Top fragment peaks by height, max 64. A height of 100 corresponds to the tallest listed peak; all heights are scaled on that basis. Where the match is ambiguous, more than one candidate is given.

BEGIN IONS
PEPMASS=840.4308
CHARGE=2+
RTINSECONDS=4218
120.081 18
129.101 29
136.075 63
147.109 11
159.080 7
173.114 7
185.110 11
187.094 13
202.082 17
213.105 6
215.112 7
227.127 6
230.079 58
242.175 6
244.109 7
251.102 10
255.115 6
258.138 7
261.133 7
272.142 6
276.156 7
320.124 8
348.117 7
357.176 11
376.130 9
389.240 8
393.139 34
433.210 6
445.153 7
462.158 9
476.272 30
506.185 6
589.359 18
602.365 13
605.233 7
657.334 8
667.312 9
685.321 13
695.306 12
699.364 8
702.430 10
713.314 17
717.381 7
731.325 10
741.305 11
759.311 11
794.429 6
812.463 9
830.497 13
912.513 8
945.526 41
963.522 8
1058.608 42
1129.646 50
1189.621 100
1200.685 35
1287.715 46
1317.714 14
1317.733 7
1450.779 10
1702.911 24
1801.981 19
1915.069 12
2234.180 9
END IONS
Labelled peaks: [(276.156, "y2"), (389.240, "y3"), (476.272, "y4"), (589.359, "y5"), (830.497, "y7"), (945.526, "y8"), (1058.608, "y9"), (1129.646, "y10"), (1200.685, "y11"), (1287.715, "y12"), (1450.779, "y13"), (230.079, "b2"), (393.139, "b3"), (129.101, "y1-H2O"), (717.381, "y13-NH3^2"), (462.158, "b4-H2O"), (202.082, "a2"), (251.102, "int(YS)"), (357.176, "int(LDQ)"), (136.075, "immonium Y")]
Shortlist: {"NDYSAALDQLLSLEK": "near certain, 99%"}
Precursor mass error: +3.4 ppm; Intensity explained: 51%; Residues whose order the peaks leave open: N1-D2, Q9-L10, E14-K15

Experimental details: The digestion used trypsin.